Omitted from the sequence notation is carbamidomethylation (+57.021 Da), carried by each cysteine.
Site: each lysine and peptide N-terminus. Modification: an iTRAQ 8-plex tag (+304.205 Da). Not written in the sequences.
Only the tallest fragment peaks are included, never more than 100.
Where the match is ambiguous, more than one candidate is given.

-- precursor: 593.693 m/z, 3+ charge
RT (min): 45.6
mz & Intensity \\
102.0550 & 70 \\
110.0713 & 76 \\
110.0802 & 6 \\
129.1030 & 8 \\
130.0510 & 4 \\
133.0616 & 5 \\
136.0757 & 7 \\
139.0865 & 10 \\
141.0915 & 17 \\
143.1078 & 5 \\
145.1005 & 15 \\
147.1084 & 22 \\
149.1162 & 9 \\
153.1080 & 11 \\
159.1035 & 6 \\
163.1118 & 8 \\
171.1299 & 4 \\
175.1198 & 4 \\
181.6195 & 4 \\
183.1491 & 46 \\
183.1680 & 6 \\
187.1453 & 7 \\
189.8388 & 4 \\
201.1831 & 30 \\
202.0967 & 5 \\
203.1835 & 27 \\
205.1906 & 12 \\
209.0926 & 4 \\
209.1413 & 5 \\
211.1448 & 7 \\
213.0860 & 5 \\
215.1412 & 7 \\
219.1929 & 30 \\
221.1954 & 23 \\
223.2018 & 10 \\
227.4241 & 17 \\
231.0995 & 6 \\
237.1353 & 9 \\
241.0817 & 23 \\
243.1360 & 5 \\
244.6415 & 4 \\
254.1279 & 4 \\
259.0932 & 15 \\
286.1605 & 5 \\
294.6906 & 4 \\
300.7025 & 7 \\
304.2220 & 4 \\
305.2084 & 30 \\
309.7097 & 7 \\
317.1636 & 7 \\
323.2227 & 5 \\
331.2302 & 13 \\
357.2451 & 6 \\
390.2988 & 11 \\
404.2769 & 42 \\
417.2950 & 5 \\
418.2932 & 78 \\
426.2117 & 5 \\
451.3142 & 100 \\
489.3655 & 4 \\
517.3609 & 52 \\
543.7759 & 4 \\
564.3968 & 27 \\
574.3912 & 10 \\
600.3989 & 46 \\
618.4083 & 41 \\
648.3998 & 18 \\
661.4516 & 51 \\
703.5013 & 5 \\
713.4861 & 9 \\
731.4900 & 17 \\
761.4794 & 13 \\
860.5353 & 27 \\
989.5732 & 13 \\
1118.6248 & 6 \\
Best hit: IVTLEEEPIK - secure, 99%
Modified residues: only the fixed ones | Matched intensity: 47% | Residues whose order the peaks leave open: none
Interpreted peaks: 451.3142 y1 | 564.3968 y2 | 661.4516 y3 | 331.2302 y3^2+ | 418.2932 b1 | 517.3609 b2 | 618.4083 b3 | 731.4900 b4 | 860.5353 b5 | 989.5732 b6 | 1118.6248 b7 | 600.3989 b3-H2O | 713.4861 b4-H2O | 390.2988 a1 | 489.3655 a2 | 703.5013 a4 | 102.0550 E immonium | 305.2084 tag ion

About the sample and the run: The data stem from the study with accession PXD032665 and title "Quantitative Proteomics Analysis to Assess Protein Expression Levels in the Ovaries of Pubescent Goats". Organism: Capra hircus. Recorded for this sample: strain: Anhui white goat; material: ovary; itraq mix: prepubertal and pubertal ovaries. Digestion: trypsin. Source instrument: Q Exactive HF.